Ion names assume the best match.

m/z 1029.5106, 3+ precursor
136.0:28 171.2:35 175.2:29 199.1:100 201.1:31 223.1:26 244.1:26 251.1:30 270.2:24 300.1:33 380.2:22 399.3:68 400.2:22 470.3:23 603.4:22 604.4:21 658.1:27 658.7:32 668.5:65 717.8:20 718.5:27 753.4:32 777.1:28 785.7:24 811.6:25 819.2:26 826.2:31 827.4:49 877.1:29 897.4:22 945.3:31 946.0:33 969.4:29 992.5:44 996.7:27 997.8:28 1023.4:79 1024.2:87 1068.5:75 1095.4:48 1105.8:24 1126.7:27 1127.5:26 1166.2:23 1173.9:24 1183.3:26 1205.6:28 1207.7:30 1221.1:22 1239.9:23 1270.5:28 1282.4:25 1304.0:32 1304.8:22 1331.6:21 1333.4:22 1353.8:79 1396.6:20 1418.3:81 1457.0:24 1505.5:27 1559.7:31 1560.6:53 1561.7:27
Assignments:
| m/z | ion |
|---|---|
| 175.2 | y1 +R |
| 826.2 | y6 |
| 897.4 | y7 +A |
| 1068.5 | y9 +GN |
| 1205.6 | y10 +H |
| 603.4 | y10²⁺ |
| 1333.4 | y11 +Q |
| 1505.5 | y13 +GD |
| 753.4 | y13²⁺ |
| 827.4 | y14²⁺ +F |
| 1207.7 | b10 |
| 668.5 | b11²⁺ +Q |
| 717.8 | b12²⁺ +V |
| 1095.4 | b19²⁺ |
| 1457.0 | b25²⁺ |
| 1023.4 | precursor-H2O³⁺ |
| 136.0 | Imm-Y |
Top hit: FVENPRHVEVQVFGDQHGNAVYLFER
Assignment confidence: probable
Close rivals: -
Mods: none
Elemental formula: C140H204N40O40
Precursor error: -1.9 ppm
Cleavages seen: 10 of 25
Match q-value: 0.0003
Observed mass: 3085.510 Da

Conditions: Organism of origin: Xenopus laevis. Recorded for this sample: material: egg extract; extract: biotinylated H3.3 N-terminal tail peptide pull-down, streptavidin beads. Protease: trypsin. Instrument and fragmentation method: Orbitrap Fusion, HCD. Fragment tolerance: 0.5 m/z.